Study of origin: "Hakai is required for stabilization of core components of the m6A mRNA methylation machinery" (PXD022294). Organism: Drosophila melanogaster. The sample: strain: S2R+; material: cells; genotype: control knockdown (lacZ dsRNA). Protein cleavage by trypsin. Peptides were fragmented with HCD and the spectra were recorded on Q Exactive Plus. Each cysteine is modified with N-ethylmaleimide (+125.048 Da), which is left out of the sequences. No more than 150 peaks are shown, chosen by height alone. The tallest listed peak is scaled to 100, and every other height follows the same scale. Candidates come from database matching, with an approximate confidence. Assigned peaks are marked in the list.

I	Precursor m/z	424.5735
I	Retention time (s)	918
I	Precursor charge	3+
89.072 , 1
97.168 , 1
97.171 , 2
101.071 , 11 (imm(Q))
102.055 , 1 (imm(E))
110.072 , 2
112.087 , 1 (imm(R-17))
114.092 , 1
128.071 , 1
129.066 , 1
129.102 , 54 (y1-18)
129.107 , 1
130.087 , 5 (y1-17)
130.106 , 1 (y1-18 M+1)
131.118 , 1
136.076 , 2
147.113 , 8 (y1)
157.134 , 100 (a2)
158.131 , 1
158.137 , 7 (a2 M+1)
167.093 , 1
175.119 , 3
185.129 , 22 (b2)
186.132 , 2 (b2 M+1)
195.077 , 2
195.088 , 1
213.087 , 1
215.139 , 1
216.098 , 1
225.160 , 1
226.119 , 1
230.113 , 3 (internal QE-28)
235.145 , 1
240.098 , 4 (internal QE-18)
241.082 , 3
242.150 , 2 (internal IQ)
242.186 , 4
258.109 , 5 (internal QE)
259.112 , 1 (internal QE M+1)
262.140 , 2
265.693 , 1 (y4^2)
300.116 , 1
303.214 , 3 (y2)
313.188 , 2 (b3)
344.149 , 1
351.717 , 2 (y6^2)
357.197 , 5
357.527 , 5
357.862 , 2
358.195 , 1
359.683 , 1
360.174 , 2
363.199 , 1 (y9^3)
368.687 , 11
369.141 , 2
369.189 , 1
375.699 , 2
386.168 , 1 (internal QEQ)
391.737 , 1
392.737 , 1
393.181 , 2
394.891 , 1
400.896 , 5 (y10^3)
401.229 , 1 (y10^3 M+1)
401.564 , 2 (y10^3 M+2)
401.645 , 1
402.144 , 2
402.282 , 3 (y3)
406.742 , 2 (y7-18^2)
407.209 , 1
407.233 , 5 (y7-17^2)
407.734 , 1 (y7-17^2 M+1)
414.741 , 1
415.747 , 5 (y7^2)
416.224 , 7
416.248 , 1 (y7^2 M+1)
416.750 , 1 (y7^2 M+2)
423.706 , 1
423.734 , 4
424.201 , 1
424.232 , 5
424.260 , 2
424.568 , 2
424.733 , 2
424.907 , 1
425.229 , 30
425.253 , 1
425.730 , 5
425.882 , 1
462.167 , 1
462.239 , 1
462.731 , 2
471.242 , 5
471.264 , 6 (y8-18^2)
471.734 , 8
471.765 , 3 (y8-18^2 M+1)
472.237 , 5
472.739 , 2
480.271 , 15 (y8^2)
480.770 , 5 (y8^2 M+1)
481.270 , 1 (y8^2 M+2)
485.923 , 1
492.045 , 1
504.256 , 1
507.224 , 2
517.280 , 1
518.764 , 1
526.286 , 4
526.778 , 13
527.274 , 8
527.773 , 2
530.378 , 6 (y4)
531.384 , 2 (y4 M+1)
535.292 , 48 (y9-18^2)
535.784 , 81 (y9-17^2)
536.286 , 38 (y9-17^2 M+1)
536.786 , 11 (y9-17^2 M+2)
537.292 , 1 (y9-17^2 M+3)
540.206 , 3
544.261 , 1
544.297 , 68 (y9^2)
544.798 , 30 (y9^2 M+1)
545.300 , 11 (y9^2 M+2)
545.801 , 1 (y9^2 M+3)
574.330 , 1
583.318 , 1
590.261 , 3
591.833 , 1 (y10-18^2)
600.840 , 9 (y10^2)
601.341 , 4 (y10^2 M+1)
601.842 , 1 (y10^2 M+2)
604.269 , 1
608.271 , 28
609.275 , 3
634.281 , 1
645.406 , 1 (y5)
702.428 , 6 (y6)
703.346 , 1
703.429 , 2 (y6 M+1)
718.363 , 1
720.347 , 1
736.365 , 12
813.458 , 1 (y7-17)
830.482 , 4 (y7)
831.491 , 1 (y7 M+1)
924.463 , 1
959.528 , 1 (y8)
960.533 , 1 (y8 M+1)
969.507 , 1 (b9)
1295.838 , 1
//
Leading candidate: AIQEQGDKVRK, very strong
Modified residues: none
Molecular formula: C53H94N18O18
Precursor mass error: -0.5 ppm
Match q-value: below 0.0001
Measured neutral mass: 1270.699 Da